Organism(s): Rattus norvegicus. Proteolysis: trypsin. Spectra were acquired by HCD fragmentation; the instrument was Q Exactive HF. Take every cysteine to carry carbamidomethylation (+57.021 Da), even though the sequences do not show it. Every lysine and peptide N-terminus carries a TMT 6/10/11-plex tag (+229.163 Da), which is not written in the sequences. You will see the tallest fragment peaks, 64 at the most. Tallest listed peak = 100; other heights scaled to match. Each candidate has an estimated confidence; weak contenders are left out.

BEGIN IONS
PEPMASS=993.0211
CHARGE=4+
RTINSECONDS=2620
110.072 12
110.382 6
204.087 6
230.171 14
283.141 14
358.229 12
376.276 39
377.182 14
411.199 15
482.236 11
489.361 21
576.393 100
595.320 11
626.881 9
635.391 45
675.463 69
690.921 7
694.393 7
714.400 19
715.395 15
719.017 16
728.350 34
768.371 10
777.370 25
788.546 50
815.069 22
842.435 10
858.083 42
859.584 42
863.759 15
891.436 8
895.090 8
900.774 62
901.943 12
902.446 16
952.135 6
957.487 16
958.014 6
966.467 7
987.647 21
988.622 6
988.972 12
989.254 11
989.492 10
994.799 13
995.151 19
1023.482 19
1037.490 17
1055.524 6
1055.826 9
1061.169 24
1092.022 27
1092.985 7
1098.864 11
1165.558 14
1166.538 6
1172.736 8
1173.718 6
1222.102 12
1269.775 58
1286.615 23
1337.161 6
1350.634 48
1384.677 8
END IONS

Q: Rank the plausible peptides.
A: QLQDQDKDEEDEGGHFLEQPGQQALVSLK
Estimated confidence: 0.99
Other contenders: nothing close

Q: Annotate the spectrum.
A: Imm-H at 110.072, intact tag at 230.171, QPG internal at 283.141, b1 at 358.229, y1 at 376.276, QPGQ internal at 411.199, PGQQA internal at 482.236, y2 at 489.361, y3 at 576.393, PGQQAL internal at 595.320, y10-NH3²⁺ at 626.881, y10²⁺ at 635.391, y4 at 675.463, b4 at 714.400, b8²⁺ at 715.395, b15³⁺ at 728.350, b16³⁺ at 777.370, y5 at 788.546, b17³⁺ at 815.069, b18³⁺ at 858.083, y6 at 859.584, b19³⁺ at 900.774, b11²⁺ at 901.943, b11²⁺+i at 902.446, b21³⁺ at 952.135, b6 at 957.487, b12²⁺ at 966.467, y7 at 987.647, b22³⁺ at 994.799, b14²⁺ at 1023.482, b23³⁺ at 1037.490, b24³⁺ at 1061.169, b15²⁺ at 1092.022, b25³⁺ at 1098.864, b16²⁺ at 1165.558, y9 at 1172.736, b17²⁺ at 1222.102, y10 at 1269.775, b18²⁺ at 1286.615, b19²⁺ at 1350.634

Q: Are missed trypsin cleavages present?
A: The missed-cleavage count is 1, with no cut after K7.

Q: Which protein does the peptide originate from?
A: Lymphocyte-specific protein 1 (Lsp1, A0A8I5ZYW3), residues 175 to 203.

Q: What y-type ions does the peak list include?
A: y1, y2, y3, y4, y5, y6, y7, y9 and y10.